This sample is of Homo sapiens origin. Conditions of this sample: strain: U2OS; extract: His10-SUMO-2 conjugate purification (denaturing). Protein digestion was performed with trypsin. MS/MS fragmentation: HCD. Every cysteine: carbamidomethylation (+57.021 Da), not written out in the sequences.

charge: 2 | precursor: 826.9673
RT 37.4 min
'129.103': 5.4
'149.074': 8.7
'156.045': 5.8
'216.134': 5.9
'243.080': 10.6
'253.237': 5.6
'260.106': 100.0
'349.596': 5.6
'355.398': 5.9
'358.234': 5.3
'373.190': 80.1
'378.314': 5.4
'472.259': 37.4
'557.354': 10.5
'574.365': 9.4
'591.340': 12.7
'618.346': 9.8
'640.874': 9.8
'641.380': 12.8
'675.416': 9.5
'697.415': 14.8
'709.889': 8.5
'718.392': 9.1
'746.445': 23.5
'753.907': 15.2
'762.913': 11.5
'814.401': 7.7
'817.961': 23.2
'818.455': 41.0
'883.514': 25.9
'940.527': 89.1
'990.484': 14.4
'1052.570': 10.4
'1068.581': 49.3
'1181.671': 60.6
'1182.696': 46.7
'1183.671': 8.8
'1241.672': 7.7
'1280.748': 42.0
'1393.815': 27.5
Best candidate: MQIVLQGHATRVTAK (confidence 0.99)
Modified residues: none
Chemical formula: C71H125N23O20S
Source protein: Zinc finger protein 143 (ZNF143, P52747)
Location: 214-228
Taxon: Homo sapiens
Observed mass: 1651.920 Da
Order taken from the database: M1-Q2, V12-T13
Peaks accounted for: y1-18 = 129.103, b2-17 = 243.080, b2 = 260.106, b3 = 373.190, b4 = 472.259, y5 = 574.365, y11^2 = 591.340, b11^2 = 618.346, y12^2 = 640.874, y12^2 iso1 = 641.380, y6 = 675.416, y13^2 = 697.415, b13-17^2 = 709.889, b13^2 = 718.392, y7 = 746.445, b14^2 = 753.907, precursor-18^2 = 817.961, precursor-17^2 = 818.455, y8 = 883.514, y9 = 940.527, y10 = 1068.581, y11 = 1181.671, y12 = 1280.748, y13 = 1393.815